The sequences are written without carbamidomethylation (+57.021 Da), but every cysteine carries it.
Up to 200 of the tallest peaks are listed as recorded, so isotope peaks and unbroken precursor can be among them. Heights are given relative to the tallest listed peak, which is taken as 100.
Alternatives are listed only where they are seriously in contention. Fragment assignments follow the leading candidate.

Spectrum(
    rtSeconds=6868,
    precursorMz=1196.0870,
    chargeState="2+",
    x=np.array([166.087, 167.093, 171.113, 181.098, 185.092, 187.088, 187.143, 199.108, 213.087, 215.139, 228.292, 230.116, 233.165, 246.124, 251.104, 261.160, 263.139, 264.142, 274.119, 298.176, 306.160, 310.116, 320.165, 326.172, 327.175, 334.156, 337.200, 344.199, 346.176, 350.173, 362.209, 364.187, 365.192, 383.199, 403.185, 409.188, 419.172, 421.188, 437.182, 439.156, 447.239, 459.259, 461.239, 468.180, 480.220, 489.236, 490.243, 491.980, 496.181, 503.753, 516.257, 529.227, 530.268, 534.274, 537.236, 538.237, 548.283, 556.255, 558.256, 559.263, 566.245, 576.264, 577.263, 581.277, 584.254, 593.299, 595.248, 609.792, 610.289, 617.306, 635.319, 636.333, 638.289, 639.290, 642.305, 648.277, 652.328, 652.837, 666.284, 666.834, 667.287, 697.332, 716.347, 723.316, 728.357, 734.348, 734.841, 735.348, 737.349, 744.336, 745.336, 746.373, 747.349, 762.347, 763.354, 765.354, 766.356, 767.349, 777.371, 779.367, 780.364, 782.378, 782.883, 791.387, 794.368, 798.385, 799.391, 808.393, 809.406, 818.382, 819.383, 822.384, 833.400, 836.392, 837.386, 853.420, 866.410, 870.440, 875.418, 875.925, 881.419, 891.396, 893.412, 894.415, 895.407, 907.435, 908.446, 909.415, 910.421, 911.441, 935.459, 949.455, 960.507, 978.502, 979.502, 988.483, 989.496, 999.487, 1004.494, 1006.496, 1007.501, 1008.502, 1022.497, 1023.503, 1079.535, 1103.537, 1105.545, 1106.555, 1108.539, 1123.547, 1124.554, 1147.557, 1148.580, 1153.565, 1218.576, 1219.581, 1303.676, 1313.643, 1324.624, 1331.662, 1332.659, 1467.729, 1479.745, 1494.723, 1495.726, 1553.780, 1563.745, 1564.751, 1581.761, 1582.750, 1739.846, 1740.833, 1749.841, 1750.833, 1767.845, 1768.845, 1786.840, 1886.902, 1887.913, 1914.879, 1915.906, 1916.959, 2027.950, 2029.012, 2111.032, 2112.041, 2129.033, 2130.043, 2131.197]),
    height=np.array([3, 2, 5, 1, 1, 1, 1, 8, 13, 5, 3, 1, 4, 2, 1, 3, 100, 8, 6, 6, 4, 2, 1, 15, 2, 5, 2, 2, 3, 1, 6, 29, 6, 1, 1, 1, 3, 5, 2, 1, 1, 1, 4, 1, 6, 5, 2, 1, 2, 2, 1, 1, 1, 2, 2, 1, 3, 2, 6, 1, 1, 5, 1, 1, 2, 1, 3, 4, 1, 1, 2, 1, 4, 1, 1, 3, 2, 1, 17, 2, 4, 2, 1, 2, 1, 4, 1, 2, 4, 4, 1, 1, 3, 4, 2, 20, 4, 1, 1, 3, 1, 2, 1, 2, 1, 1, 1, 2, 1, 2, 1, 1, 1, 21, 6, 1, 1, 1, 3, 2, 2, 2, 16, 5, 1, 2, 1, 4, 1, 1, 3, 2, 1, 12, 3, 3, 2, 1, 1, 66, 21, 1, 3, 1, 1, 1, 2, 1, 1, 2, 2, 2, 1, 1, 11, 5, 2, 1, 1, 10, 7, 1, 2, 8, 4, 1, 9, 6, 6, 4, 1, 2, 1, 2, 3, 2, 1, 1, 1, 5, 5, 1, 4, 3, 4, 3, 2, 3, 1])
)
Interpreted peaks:
* 166.087 = y1
* 171.113 = b2
* 181.098 = internal-TP-H2O
* 185.092 = internal-PD-CO
* 187.143 = internal-IT-CO
* 199.108 = internal-TP
* 213.087 = internal-PD
* 215.139 = internal-IT
* 233.165 = internal-FI-CO
* 246.124 = internal-SW-CO
* 251.104 = internal-YS
* 261.160 = internal-FI
* 263.139 = y2
* 264.142 = y2 13C
* 274.119 = internal-SW
* 306.160 = internal-WF-CO
* 310.116 = internal-GHD
* 326.172 = internal-LPD
* 327.175 = internal-LPD 13C
* 334.156 = internal-WF
* 344.199 = internal-FIT-H2O
* 346.176 = y3-H2O
* 362.209 = internal-FIT
* 364.187 = y3
* 365.192 = y3 13C
* 419.172 = internal-YSW-H2O
* 421.188 = internal-SWF
* 437.182 = internal-YSW
* 439.156 = internal-HDGE
* 447.239 = internal-WFI
* 459.259 = y4-H2O
* 480.220 = b5
* 489.236 = internal-PDIY
* 490.243 = internal-PDIY 13C
* 503.753 = b11^2+
* 534.274 = internal-SWFI
* 576.264 = internal-PDIYS
* 577.263 = internal-PDIYS 13C
* 584.254 = internal-YSWF
* 609.792 = b13^2+
* 610.289 = b13^2+ 13C
* 638.289 = a7
* 639.290 = a7 13C
* 648.277 = b7-H2O
* 666.284 = b7
* 667.287 = b7 13C
* 747.349 = b8-H2O
* 762.347 = internal-PDIYSW
* 763.354 = internal-PDIYSW 13C
* 765.354 = b8
* 766.356 = b8 13C
* 782.378 = b16-H2O^2+
* 782.883 = b16-H2O^2+ 13C
* 791.387 = b16^2+
* 808.393 = a9
* 818.382 = b9-H2O
* 819.383 = b9-H2O 13C
* 836.392 = b9
* 893.412 = b10
* 894.415 = b10 13C
* 978.502 = a11
* 979.502 = a11 13C
* 988.483 = b11-H2O
* 1006.496 = b11
* 1007.501 = b11 13C
* 1008.502 = b11 13C2
* 1218.576 = b13
* 1219.581 = b13 13C
* 1313.643 = b14-H2O
* 1331.662 = b14
* 1332.659 = b14 13C
* 1494.723 = b15
* 1495.726 = b15 13C
* 1563.745 = b16-H2O
* 1564.751 = b16-H2O 13C
* 1581.761 = b16
* 1739.846 = a17
* 1767.845 = b17
* 1768.845 = b17 13C
* 2111.032 = b20-H2O
* 2112.041 = b20-H2O 13C
* 2129.033 = b20
* 2130.043 = b20 13C
Match: AVGHDGEVAGLPDIYSWFITPF
Probability: 0.99
Also possible: none found
Elemental formula: C114H159N25O32 | Monoisotopic mass: 2390.1583 Da | Error: +0.5 ppm | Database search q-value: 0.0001 | Residues the ladder does not order: A1-V2, G3-D5, G6-E7, P12-D13, F18-I19

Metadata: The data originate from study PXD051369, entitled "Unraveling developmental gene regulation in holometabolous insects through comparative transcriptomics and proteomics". Organism: Bombyx mori. The sample: material: whole animal; time: egg, freshly laid (white); stage: egg. The proteins had been digested by trypsin. Instrument = Orbitrap Exploris 480; fragmentation = HCD.